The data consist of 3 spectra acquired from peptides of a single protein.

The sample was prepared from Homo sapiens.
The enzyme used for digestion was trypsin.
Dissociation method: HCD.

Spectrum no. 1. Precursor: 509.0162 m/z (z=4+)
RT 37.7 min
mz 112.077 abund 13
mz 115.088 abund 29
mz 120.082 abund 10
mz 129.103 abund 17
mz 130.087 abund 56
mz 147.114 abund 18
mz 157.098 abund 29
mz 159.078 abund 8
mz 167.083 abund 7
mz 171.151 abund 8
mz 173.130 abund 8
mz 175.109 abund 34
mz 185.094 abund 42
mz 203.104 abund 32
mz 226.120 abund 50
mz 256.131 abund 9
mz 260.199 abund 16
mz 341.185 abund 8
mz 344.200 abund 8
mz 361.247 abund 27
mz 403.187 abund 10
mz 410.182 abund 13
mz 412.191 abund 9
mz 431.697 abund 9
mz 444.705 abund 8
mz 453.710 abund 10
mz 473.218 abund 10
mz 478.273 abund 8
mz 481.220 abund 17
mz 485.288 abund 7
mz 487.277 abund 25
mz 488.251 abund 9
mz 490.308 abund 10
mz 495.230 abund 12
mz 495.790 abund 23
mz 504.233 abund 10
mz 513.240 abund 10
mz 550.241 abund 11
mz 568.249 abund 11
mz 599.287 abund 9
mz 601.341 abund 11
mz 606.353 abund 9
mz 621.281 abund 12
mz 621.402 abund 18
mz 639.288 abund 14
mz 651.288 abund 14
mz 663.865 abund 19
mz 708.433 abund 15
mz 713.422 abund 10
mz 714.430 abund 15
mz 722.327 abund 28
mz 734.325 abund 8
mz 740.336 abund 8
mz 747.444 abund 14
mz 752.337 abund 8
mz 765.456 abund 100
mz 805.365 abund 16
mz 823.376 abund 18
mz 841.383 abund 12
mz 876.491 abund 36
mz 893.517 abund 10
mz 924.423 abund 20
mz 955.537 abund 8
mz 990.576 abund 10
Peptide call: TTASNHASATTPQGSLFTLK (very strong, 99%)
Peak assignments:
120.082  Imm-F
129.103  y1-H2O+
130.087  y1-NH3+
147.114  y1+
159.078  int AS
175.109  a2+
185.094  b2-H2O+
203.104  b2+
226.120  int PQ
256.131  b3-H2O+
260.199  y2+
361.247  y3+
410.182  int ASNH
412.191  b9-H2O++
487.277  y9-NH3++
490.308  y4-H2O+
495.790  y9++
513.240  b11-H2O++
621.402  y5+
708.433  y6+
747.444  y7-H2O+
752.337  b8-H2O+
765.456  y7+
823.376  b9-H2O+
841.383  b9+
876.491  y8-NH3+
893.517  y8+
924.423  b10-H2O+
990.576  y9+

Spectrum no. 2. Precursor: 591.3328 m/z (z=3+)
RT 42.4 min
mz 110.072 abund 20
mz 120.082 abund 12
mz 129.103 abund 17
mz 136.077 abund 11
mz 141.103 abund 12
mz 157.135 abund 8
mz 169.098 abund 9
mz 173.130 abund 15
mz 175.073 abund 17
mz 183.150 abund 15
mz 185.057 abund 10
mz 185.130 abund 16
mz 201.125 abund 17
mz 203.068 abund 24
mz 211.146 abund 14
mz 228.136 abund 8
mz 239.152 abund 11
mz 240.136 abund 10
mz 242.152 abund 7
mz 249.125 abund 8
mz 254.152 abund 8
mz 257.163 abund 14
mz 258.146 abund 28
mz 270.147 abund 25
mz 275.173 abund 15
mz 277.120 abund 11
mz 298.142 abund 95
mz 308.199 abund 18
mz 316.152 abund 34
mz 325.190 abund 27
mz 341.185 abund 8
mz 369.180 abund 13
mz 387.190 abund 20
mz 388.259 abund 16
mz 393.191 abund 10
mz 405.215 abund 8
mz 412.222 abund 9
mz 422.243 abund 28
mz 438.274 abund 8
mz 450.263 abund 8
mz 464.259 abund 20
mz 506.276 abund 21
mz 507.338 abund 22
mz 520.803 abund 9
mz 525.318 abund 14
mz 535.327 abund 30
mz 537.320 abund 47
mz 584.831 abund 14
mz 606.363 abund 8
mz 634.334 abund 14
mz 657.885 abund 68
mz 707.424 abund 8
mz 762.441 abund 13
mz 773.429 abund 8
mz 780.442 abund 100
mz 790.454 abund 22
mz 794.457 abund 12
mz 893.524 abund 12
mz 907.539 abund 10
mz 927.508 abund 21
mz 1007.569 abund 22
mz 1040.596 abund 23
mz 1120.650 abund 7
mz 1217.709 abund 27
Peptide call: N[Deamidated]SLAAPPLNLPSAHLQK (very strong, 99%)
Peak assignments:
110.072  Imm-H
129.103  y1-H2O+
141.103  int AP-CO
157.135  int LA-CO
169.098  int AP
173.130  int SL-CO
175.073  a2+
183.150  int PL-CO
185.057  b2-H2O+
185.130  int LA
201.125  int SL
203.068  b2+
211.146  int PL
228.136  int LN
240.136  int AAP
242.152  int LQ
257.163  y2-H2O+
258.146  y2-NH3+
275.173  y2+
298.142  b3-H2O+
308.199  int PPL
316.152  b3+
325.190  int PLN
369.180  b4-H2O+
387.190  b4+
388.259  y3+
393.191  int PSAH
412.222  int NLPS
422.243  int PPLN
438.274  int PLNL
506.276  int PSAHL
525.318  y4+
535.327  int PPLNL
634.334  int PSAHLQ
657.885  y12++
780.442  y7+
893.524  y8+
1007.569  y9+
1120.650  y10+
1217.709  y11+

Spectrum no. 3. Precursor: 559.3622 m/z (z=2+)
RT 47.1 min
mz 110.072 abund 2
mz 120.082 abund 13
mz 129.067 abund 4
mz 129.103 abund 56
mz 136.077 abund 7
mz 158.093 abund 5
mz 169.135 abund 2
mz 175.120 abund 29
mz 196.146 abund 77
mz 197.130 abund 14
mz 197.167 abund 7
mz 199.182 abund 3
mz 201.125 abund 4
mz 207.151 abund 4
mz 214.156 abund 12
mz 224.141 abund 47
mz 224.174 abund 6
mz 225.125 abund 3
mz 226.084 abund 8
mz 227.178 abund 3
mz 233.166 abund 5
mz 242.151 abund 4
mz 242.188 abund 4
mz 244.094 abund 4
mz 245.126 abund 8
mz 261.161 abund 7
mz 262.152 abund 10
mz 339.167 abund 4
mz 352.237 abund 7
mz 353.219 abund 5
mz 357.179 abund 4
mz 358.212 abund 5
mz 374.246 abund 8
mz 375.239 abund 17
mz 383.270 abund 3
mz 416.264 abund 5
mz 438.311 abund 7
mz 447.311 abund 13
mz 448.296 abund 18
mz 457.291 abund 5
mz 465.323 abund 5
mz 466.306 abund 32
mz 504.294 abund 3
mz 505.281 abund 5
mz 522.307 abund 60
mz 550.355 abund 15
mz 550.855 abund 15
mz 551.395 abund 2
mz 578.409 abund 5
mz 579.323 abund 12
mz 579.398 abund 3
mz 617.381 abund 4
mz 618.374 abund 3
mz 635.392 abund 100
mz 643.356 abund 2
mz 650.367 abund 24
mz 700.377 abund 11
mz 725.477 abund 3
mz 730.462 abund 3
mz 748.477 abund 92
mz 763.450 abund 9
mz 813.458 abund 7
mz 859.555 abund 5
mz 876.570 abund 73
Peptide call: QLKLLFLSR (very strong, 99%)
Peak assignments:
120.082  Imm-F
158.093  y1-NH3+
175.120  y1+
199.182  int LL-CO
201.125  int LS
214.156  a2+
224.141  b2-H2O+
225.125  b2-NH3+
227.178  int LL
233.166  b4-H2O++
242.151  b2+
242.188  int LK
245.126  y2-NH3+
261.161  int LF
262.152  y2+
352.237  b3-H2O+
353.219  b3-NH3+
358.212  y3-NH3+
374.246  int LLF
375.239  y3+
465.323  b4-H2O+
466.306  b4-NH3+
504.294  y4-H2O+
505.281  y4-NH3+
522.307  y4+
550.355  parent-H2O++
550.855  parent-H2O++ iso1
578.409  b5-H2O+
617.381  y5-H2O+
635.392  y5+
725.477  b6-H2O+
730.462  y6-H2O+
748.477  y6+
876.570  y7+

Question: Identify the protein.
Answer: Leucine-rich repeat transmembrane protein FLRT1 (FLRT1, Q9NZU1).

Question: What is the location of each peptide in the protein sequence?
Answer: QLKLLFLSR (178-186), NSLAAPPLNLPSAHLQK (258-274), TTASNHASATTPQGSLFTLK (394-413).

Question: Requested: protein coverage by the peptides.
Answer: 46 of the 674 residues, or 7%.